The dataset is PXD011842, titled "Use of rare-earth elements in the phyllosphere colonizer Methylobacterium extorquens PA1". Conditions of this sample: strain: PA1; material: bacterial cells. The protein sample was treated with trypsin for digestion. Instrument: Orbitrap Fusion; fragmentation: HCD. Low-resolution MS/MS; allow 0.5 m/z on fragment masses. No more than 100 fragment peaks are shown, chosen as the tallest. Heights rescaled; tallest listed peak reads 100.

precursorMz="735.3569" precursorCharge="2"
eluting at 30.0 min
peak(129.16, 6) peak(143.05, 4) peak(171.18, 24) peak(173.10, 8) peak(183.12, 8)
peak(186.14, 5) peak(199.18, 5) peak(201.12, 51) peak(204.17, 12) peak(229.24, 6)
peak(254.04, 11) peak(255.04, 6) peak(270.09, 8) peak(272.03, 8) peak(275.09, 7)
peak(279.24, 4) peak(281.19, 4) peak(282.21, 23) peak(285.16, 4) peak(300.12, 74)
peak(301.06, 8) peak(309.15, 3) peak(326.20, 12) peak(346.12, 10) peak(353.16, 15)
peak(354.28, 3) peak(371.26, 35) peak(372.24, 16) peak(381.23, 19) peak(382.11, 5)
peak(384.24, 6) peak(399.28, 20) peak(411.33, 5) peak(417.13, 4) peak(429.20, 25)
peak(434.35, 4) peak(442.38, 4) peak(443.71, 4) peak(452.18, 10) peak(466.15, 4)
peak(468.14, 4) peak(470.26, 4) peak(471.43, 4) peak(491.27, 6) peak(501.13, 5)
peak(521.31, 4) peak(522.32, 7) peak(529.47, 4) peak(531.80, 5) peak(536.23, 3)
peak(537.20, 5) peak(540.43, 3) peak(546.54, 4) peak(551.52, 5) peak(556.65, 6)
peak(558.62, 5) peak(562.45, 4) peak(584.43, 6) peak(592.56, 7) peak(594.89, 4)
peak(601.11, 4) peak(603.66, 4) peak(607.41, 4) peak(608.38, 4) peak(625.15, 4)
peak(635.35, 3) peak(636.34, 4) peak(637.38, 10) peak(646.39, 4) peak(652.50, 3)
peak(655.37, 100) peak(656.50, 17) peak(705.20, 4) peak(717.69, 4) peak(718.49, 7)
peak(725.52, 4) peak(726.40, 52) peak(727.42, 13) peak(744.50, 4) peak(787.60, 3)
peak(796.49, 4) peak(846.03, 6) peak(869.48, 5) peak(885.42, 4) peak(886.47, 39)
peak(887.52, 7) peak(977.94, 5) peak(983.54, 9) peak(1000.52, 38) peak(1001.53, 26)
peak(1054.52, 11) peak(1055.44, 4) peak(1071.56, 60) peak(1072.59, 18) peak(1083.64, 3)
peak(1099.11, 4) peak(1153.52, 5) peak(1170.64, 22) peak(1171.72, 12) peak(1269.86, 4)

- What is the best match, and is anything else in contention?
  EAVVANC(cam)APEGPAGK [99%]

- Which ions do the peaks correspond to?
  y1-H2O 129.16, a2 173.10, b2-H2O 183.12, y2-H2O 186.14, b2 201.12, y2 204.17, b3-H2O 282.21, b3 300.12, a4 371.26, y4 372.24, b4-H2O 381.23, b4-H2O 13C 382.11, b4 399.28, y5-H2O 411.33, y5 429.20, a5 442.38, y9++ 443.71, b5-H2O 452.18, b5 470.26, y11++ 536.23, b6 584.43, y13++ 635.35, y7-H2O 637.38, y7 655.37, y7 13C 656.50, b7 744.50, y9-NH3 869.48, y9 886.47, y9 13C 887.52, y10-NH3 983.54, y10 1000.52, y10 13C 1001.53, y11-NH3 1054.52, y11-NH3 13C 1055.44, y11 1071.56, y11 13C 1072.59, y12-NH3 1153.52, y12 1170.64, y12 13C 1171.72

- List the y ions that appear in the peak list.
  y2, y4, y5, y7, y9, y10, y11, y12 and y13.

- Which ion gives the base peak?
  At m/z 655.37 the ion is y7, which denotes the last 7 residues (PEGPAGK), charge 1+.

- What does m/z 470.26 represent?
  The signal at m/z 470.26 is annotated b5: the first 5 residues (EAVVA), charge 1+.